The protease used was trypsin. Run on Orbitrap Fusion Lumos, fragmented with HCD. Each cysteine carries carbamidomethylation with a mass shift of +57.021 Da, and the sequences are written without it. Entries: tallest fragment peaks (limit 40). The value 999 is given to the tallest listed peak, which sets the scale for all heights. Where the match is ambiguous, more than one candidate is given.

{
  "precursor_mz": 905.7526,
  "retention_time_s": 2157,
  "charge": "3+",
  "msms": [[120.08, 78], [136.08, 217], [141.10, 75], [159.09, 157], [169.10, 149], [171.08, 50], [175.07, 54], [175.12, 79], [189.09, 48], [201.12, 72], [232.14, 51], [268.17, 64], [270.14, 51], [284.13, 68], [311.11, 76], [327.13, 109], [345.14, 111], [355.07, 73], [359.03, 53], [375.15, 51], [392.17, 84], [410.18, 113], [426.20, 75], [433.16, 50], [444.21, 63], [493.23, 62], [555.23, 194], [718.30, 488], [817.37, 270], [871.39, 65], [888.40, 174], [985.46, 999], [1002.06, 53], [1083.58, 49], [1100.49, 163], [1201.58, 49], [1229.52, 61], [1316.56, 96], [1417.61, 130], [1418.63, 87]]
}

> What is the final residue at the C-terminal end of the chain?
Residue: arginine (R).

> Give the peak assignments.
- 175.12: y1
- 232.14: y2
- 392.17: y3
- 555.23: y4
- 718.30: y5
- 817.37: y6
- 888.40: y7
- 985.46: y8
- 493.23: y8++
- 1100.49: y9
- 1229.52: y10
- 1316.56: y11
- 1417.61: y12
- 175.07: b2
- 871.39: b8
- 375.15: y3-NH3
- 345.14: b4-H2O
- 444.21: b5-H2O
- 141.10: int(PA-CO)
- 169.10: int(PA)
- 171.08: int(ST-H2O)
- 189.09: int(ST)
- 201.12: int(TV)
- 268.17: int(PAV)
- 284.13: int(DPA)
- 311.11: int(YM[+15.9949])
- 327.13: int(YY)
- 410.18: int(VYM[+15.9949])
- 433.16: int(TSED)
- 136.08: imm Y

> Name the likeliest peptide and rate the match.
SSSTVYM[+15.9949]VLNSLTSEDPAVYYCGR
Match probability: 99%
Lower-ranked matches: none

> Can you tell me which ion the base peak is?
The peak at m/z 985.46 comes from y8, that is, the last 8 residues (PAVYYCGR), charge 1+.

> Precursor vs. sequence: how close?
Compared with the calculated m/z (905.7474), the error amounts to +5.7 ppm.

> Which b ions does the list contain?
b2 and b8.

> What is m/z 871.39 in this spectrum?
m/z 871.39 is identified as b8, representing the first 8 residues (SSSTVYMV), charge 1+.